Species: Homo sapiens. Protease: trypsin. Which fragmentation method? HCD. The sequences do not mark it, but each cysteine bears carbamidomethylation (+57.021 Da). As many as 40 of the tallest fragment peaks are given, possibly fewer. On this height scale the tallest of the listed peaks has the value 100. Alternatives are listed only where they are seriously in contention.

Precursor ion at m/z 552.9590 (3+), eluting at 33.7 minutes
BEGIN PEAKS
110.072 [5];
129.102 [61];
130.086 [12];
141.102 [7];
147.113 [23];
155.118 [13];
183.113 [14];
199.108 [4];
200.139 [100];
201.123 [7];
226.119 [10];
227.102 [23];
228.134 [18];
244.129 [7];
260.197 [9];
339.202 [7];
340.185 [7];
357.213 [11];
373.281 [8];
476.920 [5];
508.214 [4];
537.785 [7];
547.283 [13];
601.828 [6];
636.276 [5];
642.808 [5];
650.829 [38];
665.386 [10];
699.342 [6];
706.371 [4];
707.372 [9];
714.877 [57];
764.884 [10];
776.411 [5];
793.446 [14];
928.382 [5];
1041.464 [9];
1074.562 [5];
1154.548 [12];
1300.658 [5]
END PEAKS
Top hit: KN[Deamidated]IPEGSHQYELLK - confident, 99%
Modifications: deamidation on N2; Elemental formula: C74H117N19O24; Monoisotopic mass: 1655.8519 Da; Error: +2.0 ppm; Cleavages seen: 9 of 13; Order taken from the database: P4-E5, G6-H8, Y10-E11
What each peak is:
BEGIN PEAKS
110.072 [5] imm. H;
129.102 [61] y1-H2O;
130.086 [12] y1-NH3;
141.102 [7] unassigned;
147.113 [23] y1;
155.118 [13] unassigned;
183.113 [14] unassigned;
199.108 [4] unassigned;
200.139 [100] unassigned;
201.123 [7] unassigned;
226.119 [10] b2-H2O;
227.102 [23] b2-NH3;
228.134 [18] unassigned;
244.129 [7] b2;
260.197 [9] y2;
339.202 [7] b3-H2O;
340.185 [7] b3-NH3;
357.213 [11] b3;
373.281 [8] y3;
476.920 [5] unassigned;
508.214 [4] PEGSH internal;
537.785 [7] y9²⁺;
547.283 [13] prec-NH3³⁺;
601.828 [6] unassigned;
636.276 [5] PEGSHQ internal;
642.808 [5] unassigned;
650.829 [38] y11²⁺;
665.386 [10] y5;
699.342 [6] b12²⁺;
706.371 [4] unassigned;
707.372 [9] y12²⁺;
714.877 [57] unassigned;
764.884 [10] y13²⁺;
776.411 [5] y6-NH3;
793.446 [14] y6;
928.382 [5] unassigned;
1041.464 [9] unassigned;
1074.562 [5] y9;
1154.548 [12] unassigned;
1300.658 [5] y11
END PEAKS